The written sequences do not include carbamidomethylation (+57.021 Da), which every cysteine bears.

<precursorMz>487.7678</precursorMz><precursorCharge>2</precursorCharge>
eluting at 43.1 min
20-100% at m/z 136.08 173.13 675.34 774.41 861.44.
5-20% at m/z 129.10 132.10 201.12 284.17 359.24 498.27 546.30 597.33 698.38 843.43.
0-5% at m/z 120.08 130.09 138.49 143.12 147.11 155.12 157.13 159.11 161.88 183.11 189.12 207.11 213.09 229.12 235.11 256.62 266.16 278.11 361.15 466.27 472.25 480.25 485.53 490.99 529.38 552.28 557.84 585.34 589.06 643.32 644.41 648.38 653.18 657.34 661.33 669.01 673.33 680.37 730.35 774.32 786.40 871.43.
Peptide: ISVERSGGGL (firm)
Molecular formula: C40H71N13O15
Calculated mass: 973.5193 Da
Bonds covered: 7 of 9
Source protein: Glycerol-3-phosphate dehydrogenase (LOC113493170, A0A7E5VEY1)
Position in protein: 730-739
Peak annotations: y1 132.10, a2 173.13, b2-H2O 183.11, y2 189.12, b2 201.12, internal-VE 229.12, internal-SVER 472.25, y6 546.30, b5 585.34, y7-H2O 657.34, y7 675.34, y8 774.41, b8 786.40, b9 843.43, y9 861.44

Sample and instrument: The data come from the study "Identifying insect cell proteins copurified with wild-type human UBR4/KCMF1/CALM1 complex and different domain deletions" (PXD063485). The biological source of the sample is Trichoplusia ni. Sample conditions: strain: High Five cells; material: purified recombinant human UBR4/KCMF1/CALM1 complex with copurified insect proteins; extract: HisTrap affinity and size-exclusion purification. enzyme=trypsin. Fragmentation was carried out by HCD, with Orbitrap Exploris 480 as the instrument.